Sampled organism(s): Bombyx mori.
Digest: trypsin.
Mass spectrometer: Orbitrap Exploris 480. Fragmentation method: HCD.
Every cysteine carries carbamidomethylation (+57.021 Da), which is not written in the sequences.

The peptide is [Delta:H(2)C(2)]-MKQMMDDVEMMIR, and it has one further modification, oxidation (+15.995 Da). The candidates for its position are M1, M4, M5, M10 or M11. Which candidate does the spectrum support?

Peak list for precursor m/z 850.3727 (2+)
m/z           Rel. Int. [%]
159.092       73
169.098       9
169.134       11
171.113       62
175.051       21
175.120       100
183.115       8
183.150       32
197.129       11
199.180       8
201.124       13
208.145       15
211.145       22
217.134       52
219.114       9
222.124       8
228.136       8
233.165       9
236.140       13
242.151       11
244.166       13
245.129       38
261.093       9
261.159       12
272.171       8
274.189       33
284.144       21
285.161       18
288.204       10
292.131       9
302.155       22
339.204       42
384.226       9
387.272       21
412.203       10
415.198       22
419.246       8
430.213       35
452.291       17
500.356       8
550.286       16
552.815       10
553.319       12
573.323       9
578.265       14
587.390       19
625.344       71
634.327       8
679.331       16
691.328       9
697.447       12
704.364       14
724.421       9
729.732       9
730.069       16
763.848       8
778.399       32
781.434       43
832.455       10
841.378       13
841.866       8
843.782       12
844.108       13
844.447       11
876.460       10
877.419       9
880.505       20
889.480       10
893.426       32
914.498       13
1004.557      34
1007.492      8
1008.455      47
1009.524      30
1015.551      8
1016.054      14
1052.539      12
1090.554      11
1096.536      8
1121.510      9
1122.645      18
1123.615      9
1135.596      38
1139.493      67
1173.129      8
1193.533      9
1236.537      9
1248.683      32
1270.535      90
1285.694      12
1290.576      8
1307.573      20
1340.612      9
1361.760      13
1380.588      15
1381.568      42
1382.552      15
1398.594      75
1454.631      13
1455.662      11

Localization to M1 is in line with b3 at 430.213, y10 at 1270.535 and y11 at 1398.594; localization to M4 is not. Ion(s) y9 at 1139.493, y10 at 1270.535 and y11 at 1398.594: match for M1, no match for M5. The fragment evidence, y9 at 1139.493, y10 at 1270.535 and y11 at 1398.594, agrees with M1 but not with M10. Modified at M1: [Delta:H(2)C(2)]-M[Oxidation]KQMMDDVEMMIR.

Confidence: strong
Identified fragments:
* 175.120 = y1
* 288.204 = y2
* 419.246 = y3
* 550.286 = y4
* 679.331 = y5
* 778.399 = y6
* 893.426 = y7
* 1008.455 = y8
* 1139.493 = y9
* 1270.535 = y10
* 1398.594 = y11
* 763.848 = y12^2+
* 302.155 = b2
* 430.213 = b3
* 1380.588 = y11-H2O
* 1381.568 = y11-NH3
* 284.144 = b2-H2O
* 412.203 = b3-H2O
* 841.866 = parent-NH3^2+